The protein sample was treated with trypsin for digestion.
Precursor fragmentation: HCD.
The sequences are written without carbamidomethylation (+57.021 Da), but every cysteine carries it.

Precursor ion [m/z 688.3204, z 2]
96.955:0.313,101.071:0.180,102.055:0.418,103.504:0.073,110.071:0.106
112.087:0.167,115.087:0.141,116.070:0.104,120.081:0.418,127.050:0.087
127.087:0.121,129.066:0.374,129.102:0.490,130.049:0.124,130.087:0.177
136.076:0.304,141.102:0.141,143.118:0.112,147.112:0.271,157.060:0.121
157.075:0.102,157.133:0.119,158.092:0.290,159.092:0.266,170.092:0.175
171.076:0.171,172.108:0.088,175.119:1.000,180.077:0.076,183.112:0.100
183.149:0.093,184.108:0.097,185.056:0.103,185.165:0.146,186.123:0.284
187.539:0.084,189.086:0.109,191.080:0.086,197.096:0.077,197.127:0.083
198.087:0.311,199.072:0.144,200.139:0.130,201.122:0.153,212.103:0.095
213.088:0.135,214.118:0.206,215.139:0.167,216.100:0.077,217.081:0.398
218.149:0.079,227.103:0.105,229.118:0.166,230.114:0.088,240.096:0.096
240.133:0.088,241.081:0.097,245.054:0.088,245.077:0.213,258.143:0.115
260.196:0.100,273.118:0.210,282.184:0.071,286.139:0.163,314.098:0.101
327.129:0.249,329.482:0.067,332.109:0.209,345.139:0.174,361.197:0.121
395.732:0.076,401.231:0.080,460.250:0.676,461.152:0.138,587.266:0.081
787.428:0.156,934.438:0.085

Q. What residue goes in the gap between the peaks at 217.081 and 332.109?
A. Observed 115.028, residue mass 115.027, matched to aspartate (D).

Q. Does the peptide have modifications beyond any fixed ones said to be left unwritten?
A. No, none.

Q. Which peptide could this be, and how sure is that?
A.
1. TDDEQVIDGLDR - confident, 99%

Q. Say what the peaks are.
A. 101.071: Q immonium; 102.055: E immonium; 112.087: R-NH3 immonium; 158.092: y1-NH3; 175.119: y1; 189.086: a2; 199.072: b2-H2O; 217.081: b2; 273.118: y2-NH3; 286.139: int(IDG); 314.098: b3-H2O; 332.109: b3; 460.250: y4; 461.152: b4; 787.428: y7

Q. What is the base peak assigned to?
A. You are looking at y1 at m/z 175.119, which corresponds to the last residue (R), charge 1+.

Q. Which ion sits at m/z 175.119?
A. m/z: 175.119 | Ion: y1 | Description: the last residue (R), charge 1+